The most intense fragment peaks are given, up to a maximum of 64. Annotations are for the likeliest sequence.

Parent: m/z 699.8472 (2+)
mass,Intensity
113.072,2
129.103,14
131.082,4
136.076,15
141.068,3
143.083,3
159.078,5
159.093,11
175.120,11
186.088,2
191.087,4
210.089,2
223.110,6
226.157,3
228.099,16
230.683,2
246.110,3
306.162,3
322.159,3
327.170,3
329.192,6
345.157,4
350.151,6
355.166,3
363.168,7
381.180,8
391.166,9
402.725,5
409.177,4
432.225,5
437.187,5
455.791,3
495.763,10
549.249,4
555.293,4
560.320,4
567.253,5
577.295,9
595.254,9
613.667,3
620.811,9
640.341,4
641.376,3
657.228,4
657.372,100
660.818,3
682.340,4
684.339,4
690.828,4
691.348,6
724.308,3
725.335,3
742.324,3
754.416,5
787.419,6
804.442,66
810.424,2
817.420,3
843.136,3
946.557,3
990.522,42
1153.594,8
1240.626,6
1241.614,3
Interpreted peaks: 175.120 y1, 432.225 y3, 560.320 y4, 657.372 y5, 329.192 y5++, 804.442 y6, 402.725 y6++, 990.522 y7, 495.763 y7++, 1153.594 y8, 577.295 y8++, 1240.626 y9, 620.811 y9++, 159.078 b2, 246.110 b3, 409.177 b4, 595.254 b5, 742.324 b6, 640.341 y5-NH3, 787.419 y6-NH3, 141.068 b2-H2O, 228.099 b3-H2O, 391.166 b4-H2O, 724.308 b6-H2O, 131.082 a2, 381.180 a4, 226.157 int(PK), 322.159 int(YW-CO), 350.151 int(YW), 437.187 int(SYW), 136.076 immonium Y, 159.093 immonium W
Potential peptides:
1. GTSYWFPKQER 0.99
PTMs: none
Chemical formula: C65H91N17O18
Calculated monoisotopic mass: 1397.6728 Da
Precursor mass error: +5.0 ppm
Explained intensity: 77%
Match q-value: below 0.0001
Observed mass: 1397.680 Da
Order taken from the database: G1-T2, Q9-E10

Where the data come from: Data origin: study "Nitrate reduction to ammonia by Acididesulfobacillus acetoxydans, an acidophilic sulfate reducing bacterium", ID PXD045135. The sample was sourced from Acididesulfobacillus acetoxydans. Conditions of this sample: strain: DSM 29876; material: cells; medium: anoxic basal medium with glycerol and yeast extract; time: mid-exponential phase; treatment: sulfate as electron acceptor (20 mM sulfate). Protein digestion was performed with trypsin. Fragmentation was carried out by HCD, with Orbitrap Exploris 480 as the instrument.